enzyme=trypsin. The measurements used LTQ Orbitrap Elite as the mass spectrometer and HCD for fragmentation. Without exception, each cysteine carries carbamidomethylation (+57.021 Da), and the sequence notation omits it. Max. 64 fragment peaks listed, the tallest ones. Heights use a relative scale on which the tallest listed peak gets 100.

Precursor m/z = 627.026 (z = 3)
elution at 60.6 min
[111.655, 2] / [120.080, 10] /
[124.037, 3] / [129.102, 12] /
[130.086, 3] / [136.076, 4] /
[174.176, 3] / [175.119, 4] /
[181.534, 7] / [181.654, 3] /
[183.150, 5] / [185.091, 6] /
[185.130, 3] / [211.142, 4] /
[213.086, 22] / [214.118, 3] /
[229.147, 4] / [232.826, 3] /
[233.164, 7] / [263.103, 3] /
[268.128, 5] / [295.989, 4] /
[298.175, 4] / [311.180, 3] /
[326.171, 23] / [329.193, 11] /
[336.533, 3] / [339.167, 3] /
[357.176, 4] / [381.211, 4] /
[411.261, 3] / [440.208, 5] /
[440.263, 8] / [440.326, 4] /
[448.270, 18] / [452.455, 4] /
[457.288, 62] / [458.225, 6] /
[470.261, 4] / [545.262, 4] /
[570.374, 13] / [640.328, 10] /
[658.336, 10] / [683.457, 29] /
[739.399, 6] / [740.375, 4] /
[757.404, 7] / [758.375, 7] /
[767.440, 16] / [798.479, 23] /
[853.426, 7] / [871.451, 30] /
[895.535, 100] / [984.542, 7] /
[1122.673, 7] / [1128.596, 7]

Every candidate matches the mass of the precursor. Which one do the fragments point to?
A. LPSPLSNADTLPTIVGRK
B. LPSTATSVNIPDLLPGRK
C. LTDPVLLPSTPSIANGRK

B; LPSTATSVNIPDLLPGRK.

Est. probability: 98%
Annotation: {"y1-H2O": 129.10, "y1-NH3": 130.09, "a2": 183.15, "internal-PS": 185.09, "b2": 211.14, "internal-PD": 213.09, "internal-VN": 214.12, "y4 2+": 229.15, "b3": 298.18, "internal-PGR": 311.18, "internal-IPD": 326.17, "internal-PSTA": 357.18, "b4-H2O": 381.21, "y4-NH3": 440.26, "y8 2+": 448.27, "y4": 457.29, "internal-PSTAT": 458.23, "b5": 470.26, "y5": 570.37, "b7-H2O": 640.33, "b7": 658.34, "y6": 683.46, "b8-H2O": 739.40, "b8": 757.40, "y7": 798.48, "b9-H2O": 853.43, "b9": 871.45, "y8": 895.54, "b10": 984.54, "y10": 1122.67}